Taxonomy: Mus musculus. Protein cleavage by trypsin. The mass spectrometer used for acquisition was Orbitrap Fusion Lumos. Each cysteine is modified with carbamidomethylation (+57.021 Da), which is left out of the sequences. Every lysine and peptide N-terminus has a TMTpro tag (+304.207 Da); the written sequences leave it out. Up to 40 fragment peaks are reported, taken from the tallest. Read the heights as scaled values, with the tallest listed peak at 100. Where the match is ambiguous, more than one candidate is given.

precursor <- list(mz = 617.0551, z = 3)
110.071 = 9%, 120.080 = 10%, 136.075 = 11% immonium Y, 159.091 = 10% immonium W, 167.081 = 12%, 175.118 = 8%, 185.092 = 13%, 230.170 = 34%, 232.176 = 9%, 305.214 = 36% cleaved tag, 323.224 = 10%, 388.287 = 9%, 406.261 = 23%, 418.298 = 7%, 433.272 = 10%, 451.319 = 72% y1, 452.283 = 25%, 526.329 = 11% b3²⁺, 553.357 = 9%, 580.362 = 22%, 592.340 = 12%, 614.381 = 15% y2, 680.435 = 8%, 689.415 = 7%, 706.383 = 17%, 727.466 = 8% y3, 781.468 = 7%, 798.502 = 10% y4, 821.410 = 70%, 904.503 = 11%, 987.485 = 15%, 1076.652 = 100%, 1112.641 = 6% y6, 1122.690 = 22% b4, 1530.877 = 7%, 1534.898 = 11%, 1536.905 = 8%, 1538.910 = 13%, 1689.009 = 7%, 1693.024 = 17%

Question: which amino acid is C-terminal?
K = lysine.

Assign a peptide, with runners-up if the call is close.
KWQAIYK
How sure: 99%

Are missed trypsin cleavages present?
1 skipped, after K1.

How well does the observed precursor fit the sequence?
Against the calculated m/z of 617.0554, the error is -0.5 ppm.